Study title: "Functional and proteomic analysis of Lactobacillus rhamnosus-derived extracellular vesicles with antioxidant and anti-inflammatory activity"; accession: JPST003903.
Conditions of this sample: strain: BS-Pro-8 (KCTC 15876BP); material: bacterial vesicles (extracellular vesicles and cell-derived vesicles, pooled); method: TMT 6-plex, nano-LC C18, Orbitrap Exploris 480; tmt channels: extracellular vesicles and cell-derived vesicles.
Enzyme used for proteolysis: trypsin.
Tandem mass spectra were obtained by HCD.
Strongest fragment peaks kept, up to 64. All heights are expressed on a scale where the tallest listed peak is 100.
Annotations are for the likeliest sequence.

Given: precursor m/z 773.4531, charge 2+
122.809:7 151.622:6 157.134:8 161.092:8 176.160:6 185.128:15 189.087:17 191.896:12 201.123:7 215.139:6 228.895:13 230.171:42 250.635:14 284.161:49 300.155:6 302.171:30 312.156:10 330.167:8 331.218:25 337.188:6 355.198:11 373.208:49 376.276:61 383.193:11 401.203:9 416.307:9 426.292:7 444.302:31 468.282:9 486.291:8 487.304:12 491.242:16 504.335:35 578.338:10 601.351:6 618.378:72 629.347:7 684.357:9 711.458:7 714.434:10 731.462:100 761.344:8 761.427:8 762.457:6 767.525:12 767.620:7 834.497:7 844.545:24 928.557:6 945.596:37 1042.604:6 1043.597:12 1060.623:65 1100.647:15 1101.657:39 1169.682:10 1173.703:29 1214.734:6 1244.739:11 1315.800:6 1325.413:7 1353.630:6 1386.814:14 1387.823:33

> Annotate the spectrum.
int(IA-28) (157.134), a2 (161.092), int(IA) (185.128), b2 (189.087), int(SI) (201.123), int(TI) (215.139), cleaved tag (230.171), b3-18 (284.161), int(AID) (300.155), b3 (302.171), int(IDT-18) (312.156), int(IDT) (330.167), b4-18 (355.198), b4 (373.208), y1 (376.276), int(AIDT) (401.203), b5-18 (468.282), b5 (486.291), y2-17 (487.304), y2 (504.335), y3-17 (601.351), y3 (618.378), b7-18 (684.357), y4-17 (714.434), y4 (731.462), y5 (844.545), y6 (945.596), y7-18 (1042.604), y7-17 (1043.597), y7 (1060.623), y8 (1173.703), y9 (1244.739)

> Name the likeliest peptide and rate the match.
TSIAIDTILNQK(+229.16), very strong

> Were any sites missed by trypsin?
No missed sites.